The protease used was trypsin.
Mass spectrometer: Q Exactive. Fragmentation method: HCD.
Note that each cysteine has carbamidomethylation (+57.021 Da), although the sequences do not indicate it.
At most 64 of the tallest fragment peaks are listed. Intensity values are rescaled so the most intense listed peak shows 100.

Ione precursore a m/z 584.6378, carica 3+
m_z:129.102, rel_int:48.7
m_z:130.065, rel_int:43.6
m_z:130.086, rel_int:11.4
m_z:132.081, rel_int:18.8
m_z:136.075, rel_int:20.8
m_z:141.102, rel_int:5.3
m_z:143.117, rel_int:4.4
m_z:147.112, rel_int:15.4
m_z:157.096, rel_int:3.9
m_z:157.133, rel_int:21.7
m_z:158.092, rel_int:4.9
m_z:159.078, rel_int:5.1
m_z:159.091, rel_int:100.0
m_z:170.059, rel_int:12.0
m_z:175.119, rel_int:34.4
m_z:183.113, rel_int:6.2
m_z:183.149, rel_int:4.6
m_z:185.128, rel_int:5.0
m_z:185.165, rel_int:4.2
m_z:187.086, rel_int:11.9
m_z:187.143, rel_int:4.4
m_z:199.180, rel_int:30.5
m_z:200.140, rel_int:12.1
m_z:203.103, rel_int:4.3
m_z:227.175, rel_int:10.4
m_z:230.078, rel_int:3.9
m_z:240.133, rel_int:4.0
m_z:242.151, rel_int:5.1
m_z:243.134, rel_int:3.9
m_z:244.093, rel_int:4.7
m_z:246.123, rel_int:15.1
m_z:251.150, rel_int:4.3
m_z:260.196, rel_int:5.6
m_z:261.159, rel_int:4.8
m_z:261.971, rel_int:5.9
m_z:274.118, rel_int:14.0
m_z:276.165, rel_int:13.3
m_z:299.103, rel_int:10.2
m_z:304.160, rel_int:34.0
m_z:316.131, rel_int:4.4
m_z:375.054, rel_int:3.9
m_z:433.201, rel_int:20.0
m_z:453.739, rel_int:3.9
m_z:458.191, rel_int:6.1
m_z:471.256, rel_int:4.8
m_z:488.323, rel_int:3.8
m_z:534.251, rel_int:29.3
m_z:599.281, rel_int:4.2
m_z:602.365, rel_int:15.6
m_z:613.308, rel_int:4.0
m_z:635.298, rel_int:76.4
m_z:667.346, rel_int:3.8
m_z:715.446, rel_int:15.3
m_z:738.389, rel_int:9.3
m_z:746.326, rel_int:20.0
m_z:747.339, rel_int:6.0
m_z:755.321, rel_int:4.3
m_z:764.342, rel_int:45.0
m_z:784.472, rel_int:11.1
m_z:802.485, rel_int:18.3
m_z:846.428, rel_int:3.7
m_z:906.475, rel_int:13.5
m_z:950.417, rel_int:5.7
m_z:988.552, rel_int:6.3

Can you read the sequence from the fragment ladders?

The precursor is at m/z 584.6378, its charge is 3+, and its neutral mass is 1750.892 Da.

Reading the y ions from the C-terminus, with water plus a proton (19.018) as the start:
y1 175.119: +156.101 = R
y2 304.160: +129.041 = E
y3 433.201: +129.041 = E
y4 534.251: +101.050 = T
y5 635.298: +101.047 = T
y6 764.342: +129.044 = E
y7 950.417: +186.075 = W
Last y ion to whole peptide (MH+): 801.48 = a stretch that the mass alone does not identify

Start at 1.007 (a proton) and follow the b series from the N-terminus:
b? 488.323: +487.316 = a stretch that the mass alone does not identify
b? 602.365: +114.042 = perhaps N, or G + G
b? 715.446: +113.081 = L/I
b? 802.485: +87.039 = S
b? 988.552: +186.067 = W

Combined: {487.316}{114.042}LSWETTEER. These steps give only the mass of each gap. Leu and Ile weigh the same, so both are written L.

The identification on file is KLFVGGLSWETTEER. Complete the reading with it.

- KLFV: calculated 487.316, observed 487.316
- GG: calculated 114.043, observed 114.042
Total: 1750.889 Da calculated, 1750.892 Da from the precursor.

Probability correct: 0.99
Fragment ions: 129.102 -> internal-VG-CO, 157.096 -> internal-VG, 158.092 -> y(1)-NH3, 159.091 -> immonium W, 175.119 -> y(1), 203.103 -> internal-TT, 246.123 -> internal-SW-CO, 261.159 -> internal-LF, 274.118 -> internal-SW, 304.160 -> y(2), 316.131 -> internal-WE, 433.201 -> y(3), 488.323 -> b(4), 534.251 -> y(4), 602.365 -> b(6), 635.298 -> y(5), 715.446 -> b(7), 746.326 -> y(6)-H2O, 747.339 -> y(13)-NH3++, 764.342 -> y(6), 784.472 -> b(8)-H2O, 802.485 -> b(8), 950.417 -> y(7), 988.552 -> b(9)